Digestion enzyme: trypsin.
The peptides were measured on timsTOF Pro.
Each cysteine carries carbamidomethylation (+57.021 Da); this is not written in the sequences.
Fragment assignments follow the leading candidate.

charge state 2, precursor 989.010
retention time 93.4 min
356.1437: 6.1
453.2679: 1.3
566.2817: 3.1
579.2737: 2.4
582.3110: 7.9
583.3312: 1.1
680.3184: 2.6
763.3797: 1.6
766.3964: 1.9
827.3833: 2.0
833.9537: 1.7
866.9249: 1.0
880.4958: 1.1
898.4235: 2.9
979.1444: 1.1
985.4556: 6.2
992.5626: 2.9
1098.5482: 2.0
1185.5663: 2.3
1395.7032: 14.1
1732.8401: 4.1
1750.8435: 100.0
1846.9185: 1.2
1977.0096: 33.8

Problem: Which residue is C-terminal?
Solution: R, arginine.

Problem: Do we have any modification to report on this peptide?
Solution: No, there is none to report.

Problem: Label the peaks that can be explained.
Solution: 356.1437 internal PEE, 453.2679 b(4), 566.2817 internal PEEPL, 579.2737 y(4), 582.3110 b(5), 680.3184 y(5), 827.3833 y(6), 866.9249 y(15)-H2O++, 898.4235 y(7), 985.4556 y(8), 992.5626 b(9), 1098.5482 y(9), 1185.5663 y(10), 1395.7032 y(12), 1732.8401 y(15)-H2O, 1750.8435 y(15), 1977.0096 parent

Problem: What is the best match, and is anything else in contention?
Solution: LLPEEPLSLSAFTLCMR (0.99)